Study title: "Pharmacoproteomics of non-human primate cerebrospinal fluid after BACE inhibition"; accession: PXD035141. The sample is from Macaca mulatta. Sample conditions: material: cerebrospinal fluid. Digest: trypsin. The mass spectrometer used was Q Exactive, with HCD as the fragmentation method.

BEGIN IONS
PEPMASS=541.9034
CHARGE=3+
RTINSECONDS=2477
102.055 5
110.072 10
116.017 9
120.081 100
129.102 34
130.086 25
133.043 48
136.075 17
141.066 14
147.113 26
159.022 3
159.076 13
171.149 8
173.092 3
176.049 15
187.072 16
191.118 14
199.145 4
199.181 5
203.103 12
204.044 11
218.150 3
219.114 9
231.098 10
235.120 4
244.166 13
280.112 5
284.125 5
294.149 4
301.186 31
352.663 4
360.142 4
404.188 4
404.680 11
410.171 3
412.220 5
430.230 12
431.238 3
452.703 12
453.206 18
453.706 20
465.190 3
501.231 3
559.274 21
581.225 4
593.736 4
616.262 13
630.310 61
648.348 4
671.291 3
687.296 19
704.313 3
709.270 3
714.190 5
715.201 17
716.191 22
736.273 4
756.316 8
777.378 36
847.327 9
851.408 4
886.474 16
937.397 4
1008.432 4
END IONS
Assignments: 147.113: y1 +K; 244.166: y2 +P; 301.186: y3 +G; 430.230: y4 +E; 559.274: y5 +E; 630.310: y6 +A; 777.378: y7 +F; 187.072: b2 +AD; 616.262: b5 +DK(cam)E; 687.296: b6 +A; 847.327: b7 +C(cam); 129.102: y1-18; 130.086: y1-17; 412.220: y4-18; 159.076: a2; 191.118: internal-FA-28; 219.114: internal-FA; 284.125: internal-EGP; 501.231: internal-DK(cam)EA; 102.055: E immonium; 120.081: F immonium; 133.043: C(cam) immonium
Plausible peptides:
#1 ADDK(cam)EAC(cam)FAEEGPK (more likely than not, 65%)
#2 ADDKE(cam)AC(cam)FAEEGPK (less likely, 5%)
The peaks do not settle the modification site.
Measured neutral mass: 1622.688 Da